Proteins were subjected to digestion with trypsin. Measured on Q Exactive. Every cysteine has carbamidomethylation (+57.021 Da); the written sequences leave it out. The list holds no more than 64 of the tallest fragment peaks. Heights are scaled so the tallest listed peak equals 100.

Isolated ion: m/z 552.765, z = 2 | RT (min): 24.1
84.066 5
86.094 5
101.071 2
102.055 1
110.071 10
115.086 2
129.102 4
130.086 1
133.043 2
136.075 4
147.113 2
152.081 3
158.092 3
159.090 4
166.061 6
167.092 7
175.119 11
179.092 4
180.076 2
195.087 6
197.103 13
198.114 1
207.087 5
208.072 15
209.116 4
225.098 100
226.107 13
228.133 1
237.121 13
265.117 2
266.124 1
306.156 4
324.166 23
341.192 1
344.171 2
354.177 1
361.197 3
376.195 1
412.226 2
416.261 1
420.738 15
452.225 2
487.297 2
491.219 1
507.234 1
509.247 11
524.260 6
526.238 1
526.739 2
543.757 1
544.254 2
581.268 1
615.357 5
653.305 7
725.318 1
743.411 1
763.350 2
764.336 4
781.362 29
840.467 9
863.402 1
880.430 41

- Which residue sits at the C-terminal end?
  Arginine, symbol R.

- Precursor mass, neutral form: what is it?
  1103.515 Da; that is (m/z − 1.00728) times 2.

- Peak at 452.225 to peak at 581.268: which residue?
  The gap equals 129.043 and corresponds to glutamate (E), which has a residue mass of 129.043.

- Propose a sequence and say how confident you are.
  SHVQEYWR, probability 99%

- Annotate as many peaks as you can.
  Imm-Q 101.071, Imm-E 102.055, Imm-H 110.071, Imm-Y 136.075, y1-NH3 158.092, Imm-W 159.090, y1 175.119, a2 197.103, b2-H2O 207.087, b2 225.098, VQ internal 228.133, b3-H2O 306.156, b3 324.166, y2-NH3 344.171, y2 361.197, b4 452.225, y3-NH3 507.234, y7^2+ 509.247, y3 524.260, p-H2O^2+ 543.757, p-NH3^2+ 544.254, b5 581.268, y4 653.305, y5-H2O 763.350, y5-NH3 764.336, y5 781.362, y6-NH3 863.402, y6 880.430